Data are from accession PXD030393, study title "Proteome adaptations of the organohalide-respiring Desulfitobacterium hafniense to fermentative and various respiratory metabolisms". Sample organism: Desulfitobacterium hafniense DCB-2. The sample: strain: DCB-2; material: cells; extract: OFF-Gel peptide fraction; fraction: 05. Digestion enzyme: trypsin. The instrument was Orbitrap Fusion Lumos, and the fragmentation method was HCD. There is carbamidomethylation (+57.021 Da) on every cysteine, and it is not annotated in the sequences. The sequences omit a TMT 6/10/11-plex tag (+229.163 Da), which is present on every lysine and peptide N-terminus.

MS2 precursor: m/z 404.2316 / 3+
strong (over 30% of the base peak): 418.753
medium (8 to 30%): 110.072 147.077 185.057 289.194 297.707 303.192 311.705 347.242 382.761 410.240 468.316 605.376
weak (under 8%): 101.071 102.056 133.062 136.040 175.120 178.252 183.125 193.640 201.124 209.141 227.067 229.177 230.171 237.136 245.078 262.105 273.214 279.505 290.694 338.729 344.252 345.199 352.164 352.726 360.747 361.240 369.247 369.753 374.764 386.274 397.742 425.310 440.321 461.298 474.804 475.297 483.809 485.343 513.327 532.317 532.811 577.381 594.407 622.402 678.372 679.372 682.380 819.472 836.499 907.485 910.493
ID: RVHVDIDQ (very strong)
Modifications: only the fixed ones
Chemical formula: C49[13C]4H88N15[15N]O16
Error: +5.0 ppm
Matched intensity: 63%
Bond coverage: 7 of 7
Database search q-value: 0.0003
Neutral mass: 1209.673 Da
Peaks accounted for: 418.753 [b5 2+], 311.705 [b3 2+], 410.240 [b5-NH3 2+], 303.192 [b3-NH3 2+], 147.077 [y1], 110.072 [Imm-H], 605.376 [b3-NH3], 468.316 [b2-NH3], 361.240 [b4 2+], 622.402 [b3], 532.811 [b7 2+], 245.078 [y2-NH3], 836.499 [b5], 386.274 [b1], 230.171 [cleaved tag], 485.343 [b2], 237.136 [int VH], 101.071 [Imm-Q], 475.297 [b6 2+], 352.164 [int HVD], 352.726 [b4-NH3 2+], 594.407 [a3], 262.105 [y2], 209.141 [int VH-CO], 819.472 [b5-NH3], 193.640 [b1 2+]